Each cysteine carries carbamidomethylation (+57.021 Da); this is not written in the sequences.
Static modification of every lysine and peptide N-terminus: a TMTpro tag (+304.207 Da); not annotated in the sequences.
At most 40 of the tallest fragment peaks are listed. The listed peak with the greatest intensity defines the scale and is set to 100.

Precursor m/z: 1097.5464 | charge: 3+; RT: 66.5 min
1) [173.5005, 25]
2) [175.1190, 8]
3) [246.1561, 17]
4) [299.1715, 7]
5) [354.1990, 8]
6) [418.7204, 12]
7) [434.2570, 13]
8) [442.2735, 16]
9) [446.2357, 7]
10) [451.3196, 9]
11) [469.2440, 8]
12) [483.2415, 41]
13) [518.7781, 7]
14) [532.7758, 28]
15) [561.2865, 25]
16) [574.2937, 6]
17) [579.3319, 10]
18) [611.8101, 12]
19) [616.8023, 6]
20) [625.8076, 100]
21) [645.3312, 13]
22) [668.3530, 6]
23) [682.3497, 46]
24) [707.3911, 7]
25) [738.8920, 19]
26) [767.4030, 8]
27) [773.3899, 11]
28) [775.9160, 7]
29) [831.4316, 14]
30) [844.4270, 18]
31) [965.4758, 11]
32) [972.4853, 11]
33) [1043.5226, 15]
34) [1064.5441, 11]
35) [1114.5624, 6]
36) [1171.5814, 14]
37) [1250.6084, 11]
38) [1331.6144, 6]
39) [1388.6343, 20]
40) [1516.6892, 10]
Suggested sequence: HHQEEVGELLGQIQGCGAAQAQAQAEAR
Estimated probability: 0.99
Alternatives: n/a
Molecular formula: C130[13C]7H221N43[15N]2O47S | Precursor mass error: -0.3 ppm | Bonds covered: 26 of 27 | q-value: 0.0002 | Protein match: Neurofilament heavy polypeptide (Nefh, P16884) | Protein's organism: Rattus norvegicus
Matched peaks:
1) [173.5005, 25] = ?
2) [175.1190, 8] = y1
3) [246.1561, 17] = y2
4) [299.1715, 7] = LGQ internal
5) [354.1990, 8] = b3++
6) [418.7204, 12] = b4++
7) [434.2570, 13] = ?
8) [442.2735, 16] = b1
9) [446.2357, 7] = y4
10) [451.3196, 9] = ?
11) [469.2440, 8] = ?
12) [483.2415, 41] = b5++
13) [518.7781, 7] = ?
14) [532.7758, 28] = b6++
15) [561.2865, 25] = b7++
16) [574.2937, 6] = y5
17) [579.3319, 10] = b2
18) [611.8101, 12] = ?
19) [616.8023, 6] = b8-H2O++
20) [625.8076, 100] = b8++
21) [645.3312, 13] = y6
22) [668.3530, 6] = ?
23) [682.3497, 46] = b9++
24) [707.3911, 7] = b3
25) [738.8920, 19] = b10++
26) [767.4030, 8] = b11++
27) [773.3899, 11] = y7
28) [775.9160, 7] = ?
29) [831.4316, 14] = b12++
30) [844.4270, 18] = y8
31) [965.4758, 11] = b5
32) [972.4853, 11] = y9
33) [1043.5226, 15] = y10
34) [1064.5441, 11] = b6
35) [1114.5624, 6] = y11
36) [1171.5814, 14] = y12
37) [1250.6084, 11] = b8
38) [1331.6144, 6] = y13
39) [1388.6343, 20] = y14
40) [1516.6892, 10] = y15

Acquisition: Sample organism: Rattus norvegicus. Conditions of this sample: material: whole brain. The proteins underwent trypsin digestion. MS/MS on Orbitrap Fusion, fragmentation by HCD.